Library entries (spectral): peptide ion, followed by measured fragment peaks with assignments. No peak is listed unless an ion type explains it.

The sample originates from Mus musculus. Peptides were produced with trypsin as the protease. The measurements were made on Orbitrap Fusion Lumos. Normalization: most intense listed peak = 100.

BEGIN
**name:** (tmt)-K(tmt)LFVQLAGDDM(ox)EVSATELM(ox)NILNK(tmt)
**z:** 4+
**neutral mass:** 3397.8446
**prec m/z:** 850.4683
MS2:
1258.8301 / 9 "b7",
1187.7905 / 9 "b6",
1146.6041 / 9 "b17-NH3 2+",
1074.7053 / 12 "b5",
1026.6514 / 8 "y7-CH4SO",
1005.0458 / 13 "b14 2+ 13C",
1004.5432 / 8 "b14 2+",
995.5378 / 8 "b14-H2O 2+",
977.5637 / 11 "y6",
961.5303 / 35 "b13 2+ 13C",
961.0268 / 17 "b13 2+",
946.6486 / 8 "b4",
913.5654 / 10 "y6-CH4SO",
911.9952 / 79 "b12 2+ 13C",
911.4937 / 56 "b12 2+",
847.5796 / 7 "b3",
847.4735 / 28 "b11 2+ 13C",
846.9731 / 23 "b11 2+",
830.5285 / 25 "y5",
773.9565 / 70 "b10 2+ 13C",
773.4550 / 60 "b10 2+",
716.4873 / 17 "y4",
716.4426 / 25 "b9 2+ 13C",
715.9434 / 15 "b9 2+",
658.4271 / 11 "b8 2+",
630.4189 / 39 "b7 2+ 13C",
629.9169 / 32 "b7 2+",
603.4019 / 100 "y3",
594.3988 / 31 "b6 2+",
586.3762 / 6 "y3-NH3",
537.8564 / 36 "b5 2+",
490.3178 / 63 "y2",
473.8271 / 12 "b4 2+",
473.2915 / 8 "y2-NH3",
424.2935 / 8 "b3 2+",
376.2750 / 47 "y1",
375.1689 / 13 "internal-LM(ox)N",
277.0848 / 7 "internal-M(ox)E",
262.0848 / 11 "internal-M(ox)N",
231.0970 / 6 "internal-TE",
230.1696 / 55 "tag ion",
120.0804 / 12 "immonium F",
102.0546 / 8 "immonium E"
END
Match confidence: 99%

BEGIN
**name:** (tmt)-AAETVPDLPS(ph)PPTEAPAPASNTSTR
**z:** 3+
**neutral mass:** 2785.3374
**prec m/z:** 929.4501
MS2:
1399.6781 / 32 "y14",
1302.6287 / 8 "y13",
1201.5787 / 9 "y12",
1192.6390 / 6 "b10-H3PO4",
1072.5363 / 31 "y11",
1026.5651 / 50 "b8",
1001.4997 / 100 "y10",
998.5686 / 7 "a8",
913.4819 / 91 "b7",
904.4472 / 6 "y9",
833.4106 / 37 "y8",
749.3710 / 16 "y15 2+ 13C",
748.8701 / 14 "y15 2+",
701.4028 / 92 "b5",
683.3917 / 18 "b5-H2O",
673.4078 / 17 "a5",
665.3206 / 10 "y6",
602.3344 / 56 "b4",
584.3237 / 11 "b4-H2O",
574.3394 / 5 "a4",
501.2863 / 23 "b3",
496.2399 / 9 "internal-PPTEA",
464.2462 / 8 "y4",
425.2023 / 7 "internal-PPTE",
417.2089 / 12 "y8 2+",
372.2441 / 9 "b2",
301.2072 / 9 "b1",
231.0972 / 8 "internal-ET",
230.1698 / 36 "tag ion",
213.0867 / 18 "internal-PD",
199.1074 / 9 "internal-PT",
175.1186 / 12 "y1",
169.0969 / 8 "internal-AP",
141.1020 / 6 "internal-AP-CO",
102.0548 / 10 "immonium E"
END
Match confidence: 99%

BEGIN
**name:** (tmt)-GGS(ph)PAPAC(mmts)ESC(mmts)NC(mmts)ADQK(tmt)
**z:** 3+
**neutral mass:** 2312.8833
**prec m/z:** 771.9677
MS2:
1190.4633 / 6 "y8 13C",
1189.4637 / 6 "y8",
1172.4409 / 4 "y8-NH3",
1102.4325 / 7 "y7",
1027.4524 / 4 "b9-H3PO4",
953.4344 / 10 "y6",
936.4076 / 5 "y6-NH3",
847.3892 / 15 "b7",
839.3930 / 18 "y5",
749.4128 / 9 "b7-H3PO4",
690.3968 / 29 "y4",
679.2999 / 100 "b5",
651.3051 / 28 "a5",
619.3600 / 40 "y3",
581.3232 / 37 "b5-H3PO4",
511.2101 / 13 "b3",
510.2858 / 10 "b4-H3PO4",
504.3331 / 48 "y2",
487.3063 / 21 "y2-NH3",
447.1355 / 12 "internal-PAC(mmts)E",
413.2338 / 43 "b3-H3PO4",
376.2749 / 66 "y1",
366.0779 / 4 "internal-C(mmts)ES",
344.2119 / 5 "b2",
318.0936 / 12 "internal-PAC(mmts)",
279.0462 / 8 "internal-C(mmts)E",
264.0464 / 5 "internal-C(mmts)N",
236.0517 / 5 "internal-C(mmts)N-CO",
230.1696 / 56 "tag ion",
169.0967 / 16 "internal-PA",
141.1019 / 11 "internal-PA-CO",
102.0547 / 7 "immonium E"
END
Match confidence: 99%